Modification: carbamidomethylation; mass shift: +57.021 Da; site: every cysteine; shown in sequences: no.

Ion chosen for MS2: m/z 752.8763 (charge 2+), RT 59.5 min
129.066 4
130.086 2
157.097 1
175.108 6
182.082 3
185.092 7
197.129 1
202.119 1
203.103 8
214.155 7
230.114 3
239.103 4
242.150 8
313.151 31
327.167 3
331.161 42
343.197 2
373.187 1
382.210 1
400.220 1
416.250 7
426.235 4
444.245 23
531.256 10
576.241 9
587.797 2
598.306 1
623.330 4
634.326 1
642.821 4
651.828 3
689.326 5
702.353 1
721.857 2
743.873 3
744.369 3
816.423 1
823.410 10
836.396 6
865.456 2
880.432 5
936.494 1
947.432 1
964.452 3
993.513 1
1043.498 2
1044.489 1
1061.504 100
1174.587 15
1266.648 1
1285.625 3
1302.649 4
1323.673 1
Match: TTQLPQFLHEAGY
Probability: 99%
PTMs: none; Elemental formula: C69H101N17O21; Share of listed intensity explained: 91%; Cleavages seen: 11 of 12; Protein: Pre-mRNA-splicing factor ATP-dependent RNA helicase-like protein cdc28 (cdc28, Q10752); Residues: 448-460
What each peak is: 129.066 = int. AG | 175.108 = a_2 | 182.082 = y_1 | 185.092 = b_2-H2O | 202.119 = int. TQ-CO | 203.103 = b_2 | 214.155 = int. QL-CO | 230.114 = int. TQ | 239.103 = y_2 | 242.150 = int. QL | 313.151 = b_3-H2O | 331.161 = b_3 | 343.197 = int. TQL | 373.187 = int. PQF | 416.250 = a_4 | 426.235 = b_4-H2O | 444.245 = b_4 | 531.256 = y_9 2+ | 576.241 = y_5 | 587.797 = y_10 2+ | 598.306 = b_10 2+ | 623.330 = int. PQFLH | 642.821 = y_11-H2O 2+ | 651.828 = y_11 2+ | 689.326 = y_6 | 702.353 = y_12 2+ | 743.873 = precursor-H2O 2+ | 744.369 = precursor-NH3 2+ | 816.423 = b_7 | 836.396 = y_7 | 947.432 = y_8-NH3 | 964.452 = y_8 | 1043.498 = y_9-H2O | 1044.489 = y_9-NH3 | 1061.504 = y_9 | 1174.587 = y_10 | 1266.648 = b_11 | 1285.625 = y_11-NH3 | 1302.649 = y_11 | 1323.673 = b_12

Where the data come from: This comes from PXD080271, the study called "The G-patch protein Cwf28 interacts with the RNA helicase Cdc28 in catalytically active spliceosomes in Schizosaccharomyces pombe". Organism(s): Schizosaccharomyces pombe. Sample conditions: strain: h- cwf28-TAP::KanMX4; genotype: Cwf28 C-terminally TAP-tagged; material: tandem affinity purification eluate from cells; treatment: bait: Cwf28-TAP; medium: YE + 5S, 32 °C; extract: tandem affinity purification, tryptic digest. Digest: trypsin. The spectra come from LTQ Orbitrap Elite, and fragmentation was by HCD.